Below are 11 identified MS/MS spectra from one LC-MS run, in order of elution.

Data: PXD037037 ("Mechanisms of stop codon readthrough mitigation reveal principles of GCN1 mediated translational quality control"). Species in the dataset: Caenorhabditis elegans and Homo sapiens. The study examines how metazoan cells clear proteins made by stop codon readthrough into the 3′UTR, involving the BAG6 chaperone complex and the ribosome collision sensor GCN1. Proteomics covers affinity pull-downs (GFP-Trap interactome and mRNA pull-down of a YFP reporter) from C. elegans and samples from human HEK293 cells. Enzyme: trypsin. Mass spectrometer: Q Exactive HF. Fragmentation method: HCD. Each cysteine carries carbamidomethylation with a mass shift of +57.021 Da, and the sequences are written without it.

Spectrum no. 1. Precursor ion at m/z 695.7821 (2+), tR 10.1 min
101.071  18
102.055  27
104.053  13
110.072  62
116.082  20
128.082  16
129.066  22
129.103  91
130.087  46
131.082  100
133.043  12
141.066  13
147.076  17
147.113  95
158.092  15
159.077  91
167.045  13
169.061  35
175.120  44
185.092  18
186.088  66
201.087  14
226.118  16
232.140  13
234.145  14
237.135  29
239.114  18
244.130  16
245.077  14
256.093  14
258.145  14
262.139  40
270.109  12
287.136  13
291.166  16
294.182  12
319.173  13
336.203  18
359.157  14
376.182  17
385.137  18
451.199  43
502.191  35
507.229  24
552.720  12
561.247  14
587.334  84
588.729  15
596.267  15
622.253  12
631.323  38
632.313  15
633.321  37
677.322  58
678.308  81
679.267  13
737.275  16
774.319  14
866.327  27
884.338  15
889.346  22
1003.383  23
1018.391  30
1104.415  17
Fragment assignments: y1+ 147.113, y2+ 262.139, y3+ 376.182, y4+ 507.229, y5+ 622.253, y6+ 737.275, y7+ 866.327, y8+ 1003.383, y8++ 502.191, y9+ 1104.415, y9++ 552.720, b2+ 186.088, b3+ 287.136, b8+ 884.338, y1-H2O+ 129.103, y1-NH3+ 130.087, y2-H2O+ 244.130, y3-NH3+ 359.157, b2-NH3+ 169.061, b3-NH3+ 270.109, a2+ 158.092, imm(Q) 101.071, imm(E) 102.055, imm(M) 104.053, imm(H) 110.072
Shortlist:
  GQTTHEDDMNDK, 99%
Modifications: none | Calculated monoisotopic mass: 1389.5467 Da | Precursor mass error: +2.1 ppm | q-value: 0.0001 | Taxon: Caenorhabditis elegans | Observed mass: 1389.550 Da | Residues the ladder does not order: G1-Q2

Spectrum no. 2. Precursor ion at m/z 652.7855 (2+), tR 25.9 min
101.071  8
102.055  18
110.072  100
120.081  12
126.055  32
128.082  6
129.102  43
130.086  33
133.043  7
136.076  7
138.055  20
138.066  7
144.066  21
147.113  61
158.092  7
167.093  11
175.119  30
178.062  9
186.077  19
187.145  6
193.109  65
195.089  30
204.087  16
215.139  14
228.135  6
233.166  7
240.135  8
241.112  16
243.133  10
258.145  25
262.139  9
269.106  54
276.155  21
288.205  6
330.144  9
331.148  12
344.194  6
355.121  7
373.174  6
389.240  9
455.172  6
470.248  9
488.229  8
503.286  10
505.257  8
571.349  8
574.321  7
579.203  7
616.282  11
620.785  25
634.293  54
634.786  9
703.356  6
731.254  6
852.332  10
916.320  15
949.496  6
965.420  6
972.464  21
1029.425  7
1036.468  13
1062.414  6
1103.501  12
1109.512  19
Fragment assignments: y1+ 147.113, y2+ 276.155, y3+ 389.240, y4+ 503.286, y5+ 574.321, y6+ 703.356, y9+ 1036.468, b2+ 269.106, b4+ 455.172, b6+ 731.254, b8+ 916.320, b9+ 1029.425, y1-H2O+ 129.102, y1-NH3+ 130.086, y2-H2O+ 258.145, y9-CH4SO+ 972.464, y10-CH4SO+ 1103.501, b8-CH4SO+ 852.332, b9-CH4SO+ 965.420, a2+ 241.112, p-CH4SO++ 620.785, imm(E) 102.055, imm(H) 110.072
Shortlist:
  HMGEM[Oxidation]EANLEK, 99%
Modifications: oxidation on M5 | Calculated monoisotopic mass: 1303.5537 Da | Precursor mass error: +2.1 ppm | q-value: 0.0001 | Taxon: Caenorhabditis elegans | Observed mass: 1303.556 Da | Residues the ladder does not order: H1-M2, G3-E4

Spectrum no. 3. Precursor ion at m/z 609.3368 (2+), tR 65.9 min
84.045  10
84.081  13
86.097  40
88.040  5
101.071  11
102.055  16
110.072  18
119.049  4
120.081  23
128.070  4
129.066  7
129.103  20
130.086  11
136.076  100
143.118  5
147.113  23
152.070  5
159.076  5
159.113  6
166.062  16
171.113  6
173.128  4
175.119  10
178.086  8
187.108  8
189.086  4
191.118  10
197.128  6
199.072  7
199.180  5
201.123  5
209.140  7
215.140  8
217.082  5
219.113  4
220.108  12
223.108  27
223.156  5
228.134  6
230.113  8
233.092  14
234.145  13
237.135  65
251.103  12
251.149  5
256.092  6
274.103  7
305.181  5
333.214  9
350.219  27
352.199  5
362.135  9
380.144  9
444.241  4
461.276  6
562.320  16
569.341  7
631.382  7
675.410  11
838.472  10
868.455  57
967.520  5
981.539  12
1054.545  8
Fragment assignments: y1+ 175.119, y5+ 569.341, y8+ 868.455, y9+ 981.539, b2+ 237.135, b3+ 350.219, y3-NH3+ 352.199, a2+ 209.140, imm(L/I) 86.097, imm(D) 88.040, imm(H) 110.072
Shortlist:
  VHIPSDVTPPR, 90%
Modifications: none | Calculated monoisotopic mass: 1216.6564 Da | Precursor mass error: +2.2 ppm | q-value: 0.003 | Taxon: Caenorhabditis elegans | Observed mass: 1216.659 Da | Residues the ladder does not order: V1-H2, P4-D6, V7-P10
Likely interfering peptide: YSEYLTQVSK (2+, m/z 609.31): y1+ 147.113, y2+ 234.145, b2+ 251.103, y3+ 333.214, b3+ 380.144, y4+ 461.276, y5+ 562.320, y6+ 675.410, y7+ 838.472, y9+ 1054.545

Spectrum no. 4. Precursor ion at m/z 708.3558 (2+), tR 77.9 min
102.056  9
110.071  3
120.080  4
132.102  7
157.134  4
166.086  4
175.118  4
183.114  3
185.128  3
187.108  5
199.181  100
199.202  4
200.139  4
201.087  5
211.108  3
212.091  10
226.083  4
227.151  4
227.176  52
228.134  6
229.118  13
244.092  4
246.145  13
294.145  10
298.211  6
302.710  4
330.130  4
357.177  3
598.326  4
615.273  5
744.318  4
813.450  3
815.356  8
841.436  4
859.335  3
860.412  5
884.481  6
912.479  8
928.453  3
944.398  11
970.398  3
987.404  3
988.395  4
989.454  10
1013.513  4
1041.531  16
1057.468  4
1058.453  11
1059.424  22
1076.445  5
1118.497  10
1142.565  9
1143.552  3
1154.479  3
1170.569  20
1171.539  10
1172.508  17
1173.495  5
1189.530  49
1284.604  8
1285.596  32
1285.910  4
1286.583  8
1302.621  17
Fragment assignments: y1+ 132.102, y2+ 246.145, y7+ 860.412, y8+ 989.454, y9+ 1118.497, y10+ 1189.530, y11+ 1302.621, b2+ 227.176, b3+ 298.211, b7+ 841.436, b8+ 912.479, b9+ 1041.531, b10+ 1170.569, b11+ 1284.604, y2-H2O+ 228.134, y2-NH3+ 229.118, y3-H2O+ 357.177, y10-H2O+ 1171.539, y10-NH3+ 1172.508, y11-NH3+ 1285.596, a2+ 199.181, a7+ 813.450, a8+ 884.481, a10+ 1142.565, int LA-CO 157.134, int LA 185.128, int AE 201.087, int EN-H2O 226.083, int EN 244.092, int AEE 330.130, imm(E) 102.056
Shortlist:
  ILAEEREAEENL, 99%
Modifications: none | Calculated monoisotopic mass: 1414.6940 Da | Precursor mass error: +2.2 ppm | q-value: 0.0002 | Taxon: Caenorhabditis elegans | Observed mass: 1414.697 Da | Residues the ladder does not order: R6-E7

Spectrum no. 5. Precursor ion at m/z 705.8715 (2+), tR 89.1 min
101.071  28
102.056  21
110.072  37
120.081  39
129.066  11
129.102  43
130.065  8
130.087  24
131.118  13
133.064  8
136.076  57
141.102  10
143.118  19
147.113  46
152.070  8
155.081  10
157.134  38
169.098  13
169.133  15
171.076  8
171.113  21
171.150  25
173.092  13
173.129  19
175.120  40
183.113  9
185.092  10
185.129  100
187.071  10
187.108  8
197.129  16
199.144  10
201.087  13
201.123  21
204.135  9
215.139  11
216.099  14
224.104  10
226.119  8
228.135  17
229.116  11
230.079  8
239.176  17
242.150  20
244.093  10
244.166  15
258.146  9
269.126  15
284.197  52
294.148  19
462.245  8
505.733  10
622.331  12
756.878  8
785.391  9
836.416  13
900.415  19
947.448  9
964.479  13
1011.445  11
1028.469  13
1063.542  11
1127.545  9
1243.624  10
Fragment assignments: y1+ 147.113, y2+ 294.148, y6+ 785.391, y7+ 900.415, y8+ 1028.469, y9+ 1127.545, b2+ 185.129, b3+ 284.197, y1-H2O+ 129.102, y1-NH3+ 130.087, y7-CH4SO+ 836.416, y8-CH4SO+ 964.479, y8-NH3+ 1011.445, y8-H2O++ 505.733, y9-CH4SO+ 1063.542, a2+ 157.134, imm(Q) 101.071, imm(Y) 136.076
Shortlist:
  LAVVQDYNTLM[Oxidation]K, 99%
Modifications: oxidation on M11 | Calculated monoisotopic mass: 1409.7225 Da | Precursor mass error: +4.2 ppm | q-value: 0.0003 | Taxon: Caenorhabditis elegans | Observed mass: 1409.728 Da | Residues the ladder does not order: L1-A2, Y7-L10

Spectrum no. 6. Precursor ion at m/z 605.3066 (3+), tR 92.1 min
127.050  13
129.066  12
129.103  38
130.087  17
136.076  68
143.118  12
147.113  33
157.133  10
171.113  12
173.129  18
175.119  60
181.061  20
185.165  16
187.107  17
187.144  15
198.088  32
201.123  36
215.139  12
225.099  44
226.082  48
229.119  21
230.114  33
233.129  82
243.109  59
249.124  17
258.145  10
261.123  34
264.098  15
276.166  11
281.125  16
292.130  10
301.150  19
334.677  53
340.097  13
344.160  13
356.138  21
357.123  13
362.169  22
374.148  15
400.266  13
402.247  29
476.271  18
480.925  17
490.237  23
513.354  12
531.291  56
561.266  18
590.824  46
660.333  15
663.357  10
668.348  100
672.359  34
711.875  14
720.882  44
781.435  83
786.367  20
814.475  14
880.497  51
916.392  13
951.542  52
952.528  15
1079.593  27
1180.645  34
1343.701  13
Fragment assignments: y1+ 175.119, y3+ 402.247, y4+ 531.291, y5+ 668.348, y5++ 334.677, y6+ 781.435, y7+ 880.497, y8+ 951.542, y8++ 476.271, y9+ 1079.593, y10+ 1180.645, y10++ 590.824, y11+ 1343.701, y11++ 672.359, y12++ 720.882, y12+++ 480.925, b2+ 243.109, b3+ 374.148, y11-H2O++ 663.357, y12-H2O++ 711.875, b2-H2O+ 225.099, b2-NH3+ 226.082, b3-H2O+ 356.138, b3-NH3+ 357.123, b8-H2O+ 916.392, int AV-CO 143.118, int AV 171.113, int EV-CO 201.123, int EV 229.119, int TQ 230.114, int PY-CO 233.129, int PY 261.123, int TQA 301.150, int PYT-H2O 344.160, int PYT 362.169, int PYTQA 561.266, int PYTQAV 660.333, imm(Y) 136.076
Shortlist:
  QNMPYTQAVIHEVQR, 99%
Modifications: none | Calculated monoisotopic mass: 1812.8941 Da | Precursor mass error: +2.1 ppm | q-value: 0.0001 | Taxon: Caenorhabditis elegans | Observed mass: 1812.898 Da | Residues the ladder does not order: Q1-N2, V13-Q14

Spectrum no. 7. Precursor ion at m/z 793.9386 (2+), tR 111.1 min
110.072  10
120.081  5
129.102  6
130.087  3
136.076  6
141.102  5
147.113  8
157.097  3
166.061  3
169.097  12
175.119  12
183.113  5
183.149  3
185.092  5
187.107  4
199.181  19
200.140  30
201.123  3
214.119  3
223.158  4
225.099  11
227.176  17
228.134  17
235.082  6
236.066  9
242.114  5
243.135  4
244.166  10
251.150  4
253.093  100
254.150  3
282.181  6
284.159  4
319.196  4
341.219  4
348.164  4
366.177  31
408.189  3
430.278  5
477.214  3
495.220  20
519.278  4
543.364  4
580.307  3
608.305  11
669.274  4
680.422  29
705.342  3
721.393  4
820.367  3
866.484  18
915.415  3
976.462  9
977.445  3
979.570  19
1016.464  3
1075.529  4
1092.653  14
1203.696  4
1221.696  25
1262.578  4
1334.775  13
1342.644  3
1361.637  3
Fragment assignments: y1+ 175.119, y4+ 430.278, y5+ 543.364, y6+ 680.422, y8+ 866.484, y9+ 979.570, y10+ 1092.653, y11+ 1221.696, y12+ 1334.775, b2+ 253.093, b3+ 366.177, b4+ 495.220, b5+ 608.305, b6+ 721.393, y11-H2O+ 1203.696, b2-H2O+ 235.082, b3-H2O+ 348.164, b4-H2O+ 477.214, a2+ 225.099, a5+ 580.307, int GV-CO 129.102, int GV 157.097, int LL-CO 199.181, int HI-CO 223.158, int LL 227.176, int IE 243.135, int HI 251.150, imm(H) 110.072
Shortlist:
  DHIELLADHLGVVR, 99%
Modifications: none | Calculated monoisotopic mass: 1585.8576 Da | Precursor mass error: +3.2 ppm | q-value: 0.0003 | Taxon: Caenorhabditis elegans | Observed mass: 1585.863 Da | Residues the ladder does not order: D1-H2, A7-D8, G11-V13

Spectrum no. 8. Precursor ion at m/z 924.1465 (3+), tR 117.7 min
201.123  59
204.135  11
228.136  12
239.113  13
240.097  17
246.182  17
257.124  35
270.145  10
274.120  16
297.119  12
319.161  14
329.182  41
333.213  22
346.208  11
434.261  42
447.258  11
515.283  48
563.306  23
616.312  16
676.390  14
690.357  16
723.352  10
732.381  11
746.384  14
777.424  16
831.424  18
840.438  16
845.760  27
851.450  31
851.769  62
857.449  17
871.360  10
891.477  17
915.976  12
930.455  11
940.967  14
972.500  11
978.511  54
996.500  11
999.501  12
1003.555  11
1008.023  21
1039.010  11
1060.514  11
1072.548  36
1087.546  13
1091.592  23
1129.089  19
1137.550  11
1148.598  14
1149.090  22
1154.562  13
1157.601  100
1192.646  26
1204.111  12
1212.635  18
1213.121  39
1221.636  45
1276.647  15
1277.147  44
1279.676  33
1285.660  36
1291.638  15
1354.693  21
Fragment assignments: y2+ 246.182, y3+ 333.213, y4+ 434.261, y5+ 563.306, y6+ 676.390, y7+ 777.424, y8+ 891.477, y9+ 978.511, y10+ 1091.592, y11+ 1192.646, y12+ 1279.676, y16++ 915.976, y17++ 972.500, y18++ 1008.023, y19++ 1072.548, y20++ 1129.089, y21++ 1157.601, y22++ 1221.636, y23++ 1285.660, b2+ 201.123, b3+ 329.182, b12+ 1354.693, b13++ 746.384, y18-NH3++ 999.501, y21-H2O++ 1148.598, y21-NH3++ 1149.090, y22-H2O++ 1212.635, y22-NH3++ 1213.121, y23-H2O++ 1276.647, y23-NH3++ 1277.147, b15-H2O++ 831.424, b19-H2O++ 1039.010, int VQ 228.136, int QQ 257.124
Shortlist:
  TVQQGLEALREEHSTISNTLETSVK, 99%
Modifications: none | Calculated monoisotopic mass: 2769.4145 Da | Precursor mass error: +1.2 ppm | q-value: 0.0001 | Taxon: Caenorhabditis elegans | Observed mass: 2769.418 Da | Residues the ladder does not order: T1-V2, R10-E12, V24-K25

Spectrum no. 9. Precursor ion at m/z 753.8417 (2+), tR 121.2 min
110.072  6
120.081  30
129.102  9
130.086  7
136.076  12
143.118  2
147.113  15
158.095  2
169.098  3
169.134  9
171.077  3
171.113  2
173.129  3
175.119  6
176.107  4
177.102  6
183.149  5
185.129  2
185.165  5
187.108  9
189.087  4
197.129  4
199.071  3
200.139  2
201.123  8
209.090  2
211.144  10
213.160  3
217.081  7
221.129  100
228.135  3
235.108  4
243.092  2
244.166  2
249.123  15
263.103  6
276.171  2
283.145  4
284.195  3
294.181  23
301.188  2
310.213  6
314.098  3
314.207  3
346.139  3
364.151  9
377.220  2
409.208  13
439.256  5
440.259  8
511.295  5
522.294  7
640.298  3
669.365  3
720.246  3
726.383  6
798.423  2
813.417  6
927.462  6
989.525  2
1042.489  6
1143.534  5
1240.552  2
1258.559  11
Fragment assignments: y1+ 147.113, y2+ 294.181, y3+ 409.208, y4+ 522.294, y5+ 669.365, y6+ 726.383, y7+ 813.417, y8+ 927.462, y9+ 1042.489, y10+ 1143.534, y11+ 1258.559, b2+ 249.123, b3+ 364.151, y1-H2O+ 129.102, y1-NH3+ 130.086, y2-H2O+ 276.171, y11-H2O+ 1240.552, b3-H2O+ 346.139, a2+ 221.129, int DT-CO 189.087, int DT-H2O 199.071, int DT 217.081, int FD-CO 235.108, int FD 263.103, imm(F) 120.081
Shortlist:
  TFDTDNSGFIDFK, 99%
Modifications: none | Calculated monoisotopic mass: 1505.6674 Da | Precursor mass error: +0.9 ppm | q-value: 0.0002 | Taxon: Caenorhabditis elegans | Observed mass: 1505.669 Da | Residues the ladder does not order: T1-F2

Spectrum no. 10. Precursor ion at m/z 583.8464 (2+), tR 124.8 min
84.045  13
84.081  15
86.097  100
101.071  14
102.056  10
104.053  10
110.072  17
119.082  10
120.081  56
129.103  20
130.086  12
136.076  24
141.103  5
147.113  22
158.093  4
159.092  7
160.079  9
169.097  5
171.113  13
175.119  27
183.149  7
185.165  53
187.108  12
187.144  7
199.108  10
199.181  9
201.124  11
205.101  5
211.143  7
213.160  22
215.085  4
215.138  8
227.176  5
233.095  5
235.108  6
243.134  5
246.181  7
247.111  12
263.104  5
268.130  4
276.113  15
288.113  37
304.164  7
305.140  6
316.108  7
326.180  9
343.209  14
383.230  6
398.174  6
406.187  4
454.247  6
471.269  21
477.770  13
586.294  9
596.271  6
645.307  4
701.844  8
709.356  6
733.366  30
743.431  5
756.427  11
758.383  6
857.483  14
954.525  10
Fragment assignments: y1+ 147.113, y2+ 246.181, y6+ 756.427, y7+ 857.483, y8+ 954.525, y8++ 477.770, b2+ 213.160, y1-H2O+ 129.103, y1-NH3+ 130.086, a2+ 185.165, int PT-CO 171.113, int PT 199.108, int SYF 398.174, int PTSYF 596.271, int PTSYFL 709.356, imm(K-NH3) 84.081, imm(L/I) 86.097, imm(F) 120.081, imm(Y) 136.076
Shortlist:
  IVPTSYFLVK, 99%
Modifications: none | Calculated monoisotopic mass: 1165.6747 Da | Precursor mass error: +3.0 ppm | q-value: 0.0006 | Taxon: Caenorhabditis elegans | Observed mass: 1165.678 Da | Residues the ladder does not order: I1-V2, S5-L8

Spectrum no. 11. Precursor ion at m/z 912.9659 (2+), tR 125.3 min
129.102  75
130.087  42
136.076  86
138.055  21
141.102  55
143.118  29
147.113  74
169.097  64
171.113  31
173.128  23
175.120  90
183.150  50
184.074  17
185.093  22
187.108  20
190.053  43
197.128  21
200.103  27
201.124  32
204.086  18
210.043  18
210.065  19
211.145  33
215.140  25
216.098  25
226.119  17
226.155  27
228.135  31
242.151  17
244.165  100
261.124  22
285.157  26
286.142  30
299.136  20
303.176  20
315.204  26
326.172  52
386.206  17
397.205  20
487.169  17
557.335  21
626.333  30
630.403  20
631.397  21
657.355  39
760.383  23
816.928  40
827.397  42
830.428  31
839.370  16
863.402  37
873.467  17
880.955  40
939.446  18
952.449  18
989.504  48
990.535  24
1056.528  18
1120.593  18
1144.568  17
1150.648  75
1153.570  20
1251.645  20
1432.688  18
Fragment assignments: y1+ 147.113, y2+ 244.165, y3+ 315.204, y7+ 760.383, y8+ 873.467, y11++ 626.333, b1+ 190.053, b7+ 839.370, b8+ 952.449, y1-H2O+ 129.102, y1-NH3+ 130.087, y2-H2O+ 226.155, p-CH4SO++ 880.955
Shortlist:
  [Acetyl]-M[Oxidation]IGDVHQILQSTEAPK, 99%
Modifications: acetylation on the N-terminus and oxidation on M1 | Calculated monoisotopic mass: 1823.9087 Da | Precursor mass error: +4.7 ppm | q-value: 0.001 | Taxon: Caenorhabditis elegans | Observed mass: 1823.917 Da | Residues the ladder does not order: I2-V5, H6-Q7, Q10-E13